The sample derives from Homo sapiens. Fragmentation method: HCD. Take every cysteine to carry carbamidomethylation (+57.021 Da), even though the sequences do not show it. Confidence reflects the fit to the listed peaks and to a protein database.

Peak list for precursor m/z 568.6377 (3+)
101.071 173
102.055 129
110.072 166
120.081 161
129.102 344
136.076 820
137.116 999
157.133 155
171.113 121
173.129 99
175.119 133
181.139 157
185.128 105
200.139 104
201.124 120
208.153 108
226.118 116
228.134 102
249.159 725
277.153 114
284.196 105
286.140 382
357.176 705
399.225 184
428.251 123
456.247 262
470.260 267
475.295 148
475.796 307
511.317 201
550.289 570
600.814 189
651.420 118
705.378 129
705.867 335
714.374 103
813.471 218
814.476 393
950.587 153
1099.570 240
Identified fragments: imm(Q) (101.071); imm(E) (102.055); imm(Y) (136.076); y1 (175.119); a2 (249.159); b2 (277.153); y9(2+) (550.289); y10(2+) (600.814); y12-18(2+) (705.378); y12-17(2+) (705.867); y12(2+) (714.374); y9 (1099.570)
Candidates:
  YIQVTPQEKEAIER	90%
Chemical formula: C75H122N20O25; Precursor mass error: +1.3 ppm; Explained intensity: 36%; Precursor neutral mass: 1702.891 Da